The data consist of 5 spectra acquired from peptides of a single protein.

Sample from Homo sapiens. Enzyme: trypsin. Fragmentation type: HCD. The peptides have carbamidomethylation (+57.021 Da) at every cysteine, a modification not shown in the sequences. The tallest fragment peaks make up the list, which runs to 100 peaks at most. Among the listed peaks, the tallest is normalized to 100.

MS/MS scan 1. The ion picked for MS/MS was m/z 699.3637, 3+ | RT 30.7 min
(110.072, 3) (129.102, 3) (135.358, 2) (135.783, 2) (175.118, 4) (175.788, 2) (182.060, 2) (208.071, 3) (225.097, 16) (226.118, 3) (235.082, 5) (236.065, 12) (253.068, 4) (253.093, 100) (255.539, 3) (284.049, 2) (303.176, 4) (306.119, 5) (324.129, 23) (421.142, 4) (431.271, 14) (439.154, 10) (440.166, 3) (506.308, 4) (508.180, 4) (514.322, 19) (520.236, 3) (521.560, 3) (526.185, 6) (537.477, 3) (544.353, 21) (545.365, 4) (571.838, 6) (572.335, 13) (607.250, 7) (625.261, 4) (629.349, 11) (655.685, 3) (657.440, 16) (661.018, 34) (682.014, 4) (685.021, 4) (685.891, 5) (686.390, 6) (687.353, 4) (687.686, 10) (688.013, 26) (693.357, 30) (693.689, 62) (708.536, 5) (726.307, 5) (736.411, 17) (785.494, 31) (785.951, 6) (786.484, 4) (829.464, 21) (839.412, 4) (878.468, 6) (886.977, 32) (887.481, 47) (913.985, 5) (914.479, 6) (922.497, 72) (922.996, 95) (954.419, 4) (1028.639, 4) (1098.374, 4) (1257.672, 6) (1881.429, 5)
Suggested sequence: DHADSVTIDDNKQILKQR - 0.99
Assigned peaks: Imm-H at 110.072, y1 at 175.118, a2 at 225.097, b2-H2O at 235.082, b2 at 253.093, y2 at 303.176, b3-H2O at 306.119, b3 at 324.129, b4-H2O at 421.142, y3 at 431.271, b4 at 439.154, b5-H2O at 508.180, y8(2+) at 514.322, b5 at 526.185, y4 at 544.353, y9(2+) at 571.838, b6-H2O at 607.250, b6 at 625.261, y10(2+) at 629.349, y5 at 657.440, y17(3+) at 661.018, y11(2+) at 685.891, y11(2+) iso1 at 686.390, precursor-H2O(3+) at 693.357, precursor-NH3(3+) at 693.689, b7 at 726.307, y12(2+) at 736.411, y6 at 785.494, y13(2+) at 785.951, y14(2+) at 829.464, y15-NH3(2+) at 878.468, y15(2+) at 886.977, y15(2+) iso1 at 887.481, y16-NH3(2+) at 913.985, y16-NH3(2+) iso1 at 914.479, y16(2+) at 922.497, y16(2+) iso1 at 922.996, b9 at 954.419, y10 at 1257.672

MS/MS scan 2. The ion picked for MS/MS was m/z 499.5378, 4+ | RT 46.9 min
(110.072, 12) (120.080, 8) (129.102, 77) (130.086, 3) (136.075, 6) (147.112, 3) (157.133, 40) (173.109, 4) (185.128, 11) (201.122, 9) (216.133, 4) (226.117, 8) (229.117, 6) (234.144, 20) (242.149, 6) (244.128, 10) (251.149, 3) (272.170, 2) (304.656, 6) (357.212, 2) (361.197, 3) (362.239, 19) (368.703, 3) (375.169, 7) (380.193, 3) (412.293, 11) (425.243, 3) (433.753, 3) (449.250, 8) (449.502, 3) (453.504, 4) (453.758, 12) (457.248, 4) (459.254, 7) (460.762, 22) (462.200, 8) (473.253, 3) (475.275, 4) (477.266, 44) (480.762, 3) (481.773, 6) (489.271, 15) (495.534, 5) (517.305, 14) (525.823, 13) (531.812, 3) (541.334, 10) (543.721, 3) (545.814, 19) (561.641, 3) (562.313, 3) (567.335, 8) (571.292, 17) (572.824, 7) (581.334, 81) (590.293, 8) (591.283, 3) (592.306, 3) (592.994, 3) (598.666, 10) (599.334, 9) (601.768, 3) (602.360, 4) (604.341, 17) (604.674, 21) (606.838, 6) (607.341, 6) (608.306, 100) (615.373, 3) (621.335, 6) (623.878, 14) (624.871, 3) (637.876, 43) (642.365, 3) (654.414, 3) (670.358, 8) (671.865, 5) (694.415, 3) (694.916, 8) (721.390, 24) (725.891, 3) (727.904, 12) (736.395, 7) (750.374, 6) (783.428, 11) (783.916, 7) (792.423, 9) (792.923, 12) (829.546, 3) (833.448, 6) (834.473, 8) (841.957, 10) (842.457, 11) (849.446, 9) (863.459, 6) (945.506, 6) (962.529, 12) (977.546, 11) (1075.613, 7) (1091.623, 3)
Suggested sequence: ALKVEIEHLQLLM(ox)DKAK - 0.99
Assigned peaks: Imm-H at 110.072, y1-H2O at 129.102, y1-NH3 at 130.086, y1 at 147.112, a2 at 157.133, b2 at 185.128, y2-NH3 at 201.122, DK-CO internal at 216.133, VE internal at 229.117, LQ internal at 242.149, DK internal at 244.128, HL internal at 251.149, y5(2+) at 304.656, KVE internal at 357.212, y6(2+) at 361.197, IEH internal at 380.193, b4 at 412.293, y15(4+) at 453.504, b8(2+) at 460.762, M(ox)DKA internal at 462.200, y8-NH3(2+) at 473.253, y8(2+) at 481.773, b9(2+) at 517.305, b5 at 541.334, y14(3+) at 561.641, b10-NH3(2+) at 572.824, b10(2+) at 581.334, y5-H2O at 590.293, y5-NH3 at 591.283, y15(3+) at 604.341, y15(3+) iso1 at 604.674, y10(2+) at 606.838, y10(2+) iso1 at 607.341, y5 at 608.306, b11(2+) at 637.876, b6 at 654.414, b12(2+) at 694.415, y6 at 721.390, y12(2+) at 727.904, y13-H2O(2+) at 783.428, y13-NH3(2+) at 783.916, y13(2+) at 792.423, y13(2+) iso1 at 792.923, y14-NH3(2+) at 833.448, y7 at 834.473, y14(2+) at 841.957, y14(2+) iso1 at 842.457, y8-NH3 at 945.506, y8 at 962.529, y9 at 1075.613

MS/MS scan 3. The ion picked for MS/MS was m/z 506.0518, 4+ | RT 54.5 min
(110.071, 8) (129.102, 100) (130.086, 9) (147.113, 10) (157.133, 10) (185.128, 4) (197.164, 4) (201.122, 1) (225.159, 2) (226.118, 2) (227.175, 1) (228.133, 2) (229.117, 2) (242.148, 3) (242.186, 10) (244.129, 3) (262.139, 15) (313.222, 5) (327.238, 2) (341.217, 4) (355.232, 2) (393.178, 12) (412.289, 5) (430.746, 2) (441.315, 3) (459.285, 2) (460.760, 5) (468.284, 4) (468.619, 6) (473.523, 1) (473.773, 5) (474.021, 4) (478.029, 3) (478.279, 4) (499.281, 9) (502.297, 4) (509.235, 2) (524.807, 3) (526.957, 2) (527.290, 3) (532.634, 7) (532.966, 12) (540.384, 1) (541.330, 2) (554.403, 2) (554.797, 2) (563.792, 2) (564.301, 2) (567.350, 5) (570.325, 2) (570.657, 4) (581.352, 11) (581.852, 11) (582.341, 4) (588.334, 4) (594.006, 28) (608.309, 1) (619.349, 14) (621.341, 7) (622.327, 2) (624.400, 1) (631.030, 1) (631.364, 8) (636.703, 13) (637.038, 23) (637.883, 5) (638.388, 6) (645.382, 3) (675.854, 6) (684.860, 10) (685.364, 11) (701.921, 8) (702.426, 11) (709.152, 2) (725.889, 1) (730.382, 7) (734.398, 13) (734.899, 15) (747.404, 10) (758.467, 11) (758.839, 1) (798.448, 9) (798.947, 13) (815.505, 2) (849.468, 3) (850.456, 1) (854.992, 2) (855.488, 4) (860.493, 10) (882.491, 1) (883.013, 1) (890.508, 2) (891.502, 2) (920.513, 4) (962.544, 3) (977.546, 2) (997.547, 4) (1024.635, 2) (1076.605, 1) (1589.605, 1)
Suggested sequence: LKALKVEIEHLQLLMDK - 0.99
Assigned peaks: Imm-H at 110.071, y1-H2O at 129.102, y1-NH3 at 130.086, y1 at 147.113, AL-CO internal at 157.133, AL internal at 185.128, VE-CO internal at 201.122, b2-NH3 at 225.159, LL internal at 227.175, VE internal at 229.117, LQ internal at 242.148, b2 at 242.186, y2-H2O at 244.129, y2 at 262.139, b3 at 313.222, b6(2+) at 327.238, LQL internal at 355.232, y3 at 393.178, ALKV internal at 412.289, y7(2+) at 430.746, KALK internal at 441.315, b12(3+) at 468.284, b12(3+) iso1 at 468.619, y8(2+) at 499.281, EIEH internal at 509.235, y13(3+) at 532.634, y13(3+) iso1 at 532.966, b5 at 554.403, y9-H2O(2+) at 554.797, y9(2+) at 563.792, y14(3+) at 570.325, b10(2+) at 581.352, b10(2+) iso1 at 581.852, y15(3+) at 594.006, y5 at 619.349, y16(3+) at 636.703, y16(3+) iso1 at 637.038, y11-H2O(2+) at 675.854, y11(2+) at 684.860, y11(2+) iso1 at 685.364, b12(2+) at 701.921, b12(2+) iso1 at 702.426, y12-NH3(2+) at 725.889, y6-NH3 at 730.382, y12(2+) at 734.398, y12(2+) iso1 at 734.899, y6 at 747.404, b13(2+) at 758.467, y13(2+) at 798.448, y13(2+) iso1 at 798.947, y14(2+) at 854.992, y7 at 860.493, y15(2+) at 890.508, y8 at 997.547, b9 at 1024.635

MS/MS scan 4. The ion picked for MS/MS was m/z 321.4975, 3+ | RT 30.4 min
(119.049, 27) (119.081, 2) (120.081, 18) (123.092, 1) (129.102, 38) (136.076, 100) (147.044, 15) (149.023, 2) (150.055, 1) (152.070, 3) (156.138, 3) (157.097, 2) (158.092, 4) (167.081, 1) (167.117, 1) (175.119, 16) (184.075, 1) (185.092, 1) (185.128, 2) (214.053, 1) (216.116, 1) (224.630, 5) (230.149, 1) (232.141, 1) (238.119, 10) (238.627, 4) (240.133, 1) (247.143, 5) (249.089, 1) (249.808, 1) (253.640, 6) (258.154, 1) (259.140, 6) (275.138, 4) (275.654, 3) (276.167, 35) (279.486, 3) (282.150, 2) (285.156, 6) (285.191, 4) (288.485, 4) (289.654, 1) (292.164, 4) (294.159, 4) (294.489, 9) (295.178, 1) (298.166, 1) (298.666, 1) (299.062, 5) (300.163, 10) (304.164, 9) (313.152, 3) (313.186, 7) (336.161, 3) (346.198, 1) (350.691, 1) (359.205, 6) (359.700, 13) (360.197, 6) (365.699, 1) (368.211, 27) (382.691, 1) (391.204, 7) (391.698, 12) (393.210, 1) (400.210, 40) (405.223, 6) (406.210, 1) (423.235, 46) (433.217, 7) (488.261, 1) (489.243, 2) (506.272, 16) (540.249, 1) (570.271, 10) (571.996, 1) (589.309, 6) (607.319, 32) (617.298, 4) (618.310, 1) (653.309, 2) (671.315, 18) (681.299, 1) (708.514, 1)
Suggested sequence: YKTM(ox)FTR - 0.99
Assigned peaks: Imm-F at 120.081, Imm-Y at 136.076, y1-NH3 at 158.092, y1 at 175.119, KT internal at 230.149, TM(ox) internal at 249.089, y2-H2O at 258.154, y2-NH3 at 259.140, b2-NH3 at 275.138, y2 at 276.167, b2 at 292.164, precursor-CH4SO(3+) at 300.163, y5-CH4SO(2+) at 304.164, y5(2+) at 336.161, y6-CH4SO(2+) at 368.211, y6-H2O(2+) at 391.204, y6-NH3(2+) at 391.698, b3 at 393.210, y6(2+) at 400.210, y3-H2O at 405.223, y3-NH3 at 406.210, y3 at 423.235, y4-CH4SO at 506.272, b4 at 540.249, y4 at 570.271, y5-CH4SO at 607.319, y5-H2O at 653.309, y5 at 671.315

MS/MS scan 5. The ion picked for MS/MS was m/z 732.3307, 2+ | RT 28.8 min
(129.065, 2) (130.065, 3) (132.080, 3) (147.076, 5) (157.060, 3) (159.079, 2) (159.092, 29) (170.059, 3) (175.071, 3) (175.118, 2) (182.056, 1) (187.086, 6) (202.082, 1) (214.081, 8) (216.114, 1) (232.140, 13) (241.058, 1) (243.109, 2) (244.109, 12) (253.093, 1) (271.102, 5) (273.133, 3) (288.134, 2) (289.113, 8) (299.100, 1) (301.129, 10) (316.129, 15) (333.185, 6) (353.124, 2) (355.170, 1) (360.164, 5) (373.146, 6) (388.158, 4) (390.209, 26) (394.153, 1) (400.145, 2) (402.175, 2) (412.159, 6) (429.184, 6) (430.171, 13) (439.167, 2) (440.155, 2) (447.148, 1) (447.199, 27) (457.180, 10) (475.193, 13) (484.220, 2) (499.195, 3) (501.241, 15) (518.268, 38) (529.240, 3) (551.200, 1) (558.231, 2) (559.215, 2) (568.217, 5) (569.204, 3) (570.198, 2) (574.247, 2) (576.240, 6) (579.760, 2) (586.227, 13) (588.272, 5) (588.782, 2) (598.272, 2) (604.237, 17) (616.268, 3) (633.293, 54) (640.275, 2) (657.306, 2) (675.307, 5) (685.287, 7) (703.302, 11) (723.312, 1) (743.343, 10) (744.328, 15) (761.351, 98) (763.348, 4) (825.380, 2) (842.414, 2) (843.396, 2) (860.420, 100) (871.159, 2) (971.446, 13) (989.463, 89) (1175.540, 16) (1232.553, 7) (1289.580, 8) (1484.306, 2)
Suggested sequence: SSGGWEVQDQGTGR - 0.99
Assigned peaks: a2 at 147.076, b2-H2O at 157.060, Imm-W at 159.092, b2 at 175.071, y1 at 175.118, SGG internal at 202.082, b3-H2O at 214.081, GW-CO internal at 216.114, y2 at 232.140, GW internal at 244.109, b4-H2O at 271.102, WE-CO internal at 288.134, b4 at 289.113, GGW internal at 301.129, WE internal at 316.129, y3 at 333.185, SGGW internal at 388.158, y4 at 390.209, GGWE internal at 430.171, a5 at 447.199, b5-H2O at 457.180, b5 at 475.193, y5-NH3 at 501.241, y5 at 518.268, a6 at 576.240, y10-NH3(2+) at 579.760, b6-H2O at 586.227, y10(2+) at 588.272, b6 at 604.237, y6-NH3 at 616.268, y6 at 633.293, a7 at 675.307, b7-H2O at 685.287, b7 at 703.302, y7-H2O at 743.343, y7-NH3 at 744.328, y7 at 761.351, y8-H2O at 842.414, y8-NH3 at 843.396, y8 at 860.420, y9-H2O at 971.446, y9 at 989.463, y10 at 1175.540, y11 at 1232.553, y12 at 1289.580

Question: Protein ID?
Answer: Kinesin-like protein KIF6 (KIF6, Q6ZMV9).

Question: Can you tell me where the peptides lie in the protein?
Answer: DHADSVTIDDNKQILKQR (568-585), YKTMFTR (650-656), LKALKVEIEHLQLLMDK (657-673), ALKVEIEHLQLLMDKAK (659-675), SSGGWEVQDQGTGR (727-740).

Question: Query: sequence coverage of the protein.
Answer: 58/814 residues (7%).